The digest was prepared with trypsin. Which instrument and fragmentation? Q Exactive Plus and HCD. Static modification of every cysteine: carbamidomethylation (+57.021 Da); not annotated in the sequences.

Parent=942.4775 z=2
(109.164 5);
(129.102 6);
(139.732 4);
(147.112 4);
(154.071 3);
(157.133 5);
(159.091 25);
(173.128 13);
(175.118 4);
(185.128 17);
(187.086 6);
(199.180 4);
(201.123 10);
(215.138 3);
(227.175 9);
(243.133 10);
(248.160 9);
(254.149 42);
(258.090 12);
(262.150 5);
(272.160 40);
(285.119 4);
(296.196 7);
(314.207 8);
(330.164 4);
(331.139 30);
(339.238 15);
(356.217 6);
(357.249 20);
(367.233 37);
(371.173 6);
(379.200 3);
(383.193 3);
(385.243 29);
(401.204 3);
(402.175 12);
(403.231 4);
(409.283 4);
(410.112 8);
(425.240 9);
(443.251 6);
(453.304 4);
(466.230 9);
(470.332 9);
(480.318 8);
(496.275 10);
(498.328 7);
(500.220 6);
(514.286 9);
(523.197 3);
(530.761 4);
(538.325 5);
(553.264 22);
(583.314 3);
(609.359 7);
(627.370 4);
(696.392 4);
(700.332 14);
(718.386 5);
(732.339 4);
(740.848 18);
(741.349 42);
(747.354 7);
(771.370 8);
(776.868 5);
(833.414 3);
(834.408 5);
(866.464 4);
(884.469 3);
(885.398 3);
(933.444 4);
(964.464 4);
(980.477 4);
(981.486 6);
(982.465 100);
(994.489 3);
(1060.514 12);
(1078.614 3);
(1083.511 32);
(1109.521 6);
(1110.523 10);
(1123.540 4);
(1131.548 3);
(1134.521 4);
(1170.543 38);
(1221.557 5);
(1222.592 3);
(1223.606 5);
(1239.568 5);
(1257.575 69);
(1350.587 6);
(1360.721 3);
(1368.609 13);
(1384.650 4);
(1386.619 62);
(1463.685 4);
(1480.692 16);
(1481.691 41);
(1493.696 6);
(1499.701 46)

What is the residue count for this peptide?
Number of residues: 18.

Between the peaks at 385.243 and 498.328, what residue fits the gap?
Observed difference: 113.085. Matching residue: leucine or isoleucine (L/I). Residue mass: 113.084.

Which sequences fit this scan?
LASILESSTPNAFSSMTK
Confidence: high, 99%

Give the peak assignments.
147.112 = y1 +K; 248.160 = y2 +T; 379.200 = y3 +M; 466.230 = y4 +S; 553.264 = y5 +S; 700.332 = y6 +F; 771.370 = y7 +A; 982.465 = y9 +PN; 1083.511 = y10 +T; 1170.543 = y11 +S; 1257.575 = y12 +S; 1386.619 = y13 +E; 1499.701 = y14 +L; 185.128 = b2 +LA; 272.160 = b3 +S; 385.243 = b4 +I; 498.328 = b5 +L; 627.370 = b6 +E; 129.102 = y1-H2O; 1239.568 = y12-H2O; 1368.609 = y13-H2O; 1481.691 = y14-H2O; 741.349 = y14-H2O^2; 254.149 = b3-H2O; 367.233 = b4-H2O; 480.318 = b5-H2O; 609.359 = b6-H2O; 696.392 = b7-H2O; 884.469 = b9-H2O; 157.133 = a2; 357.249 = a4; 470.332 = a5; 173.128 = SI-CO internal; 199.180 = IL-CO internal; 201.123 = SI internal; 215.138 = LE-CO internal; 227.175 = IL internal; 243.133 = LE internal; 296.196 = SIL-H2O internal; 314.207 = SIL internal; 330.164 = LES internal; 356.217 = ILE internal; 443.251 = SILE internal
Looks chimeric with: SGWAPCIEFDTQGAVSR (2+), giving 175.118 = y1; 262.150 = y2; 331.139 = b3; 402.175 = b4; 718.386 = y7; 833.414 = y8; 980.477 = y9; 1109.521 = y10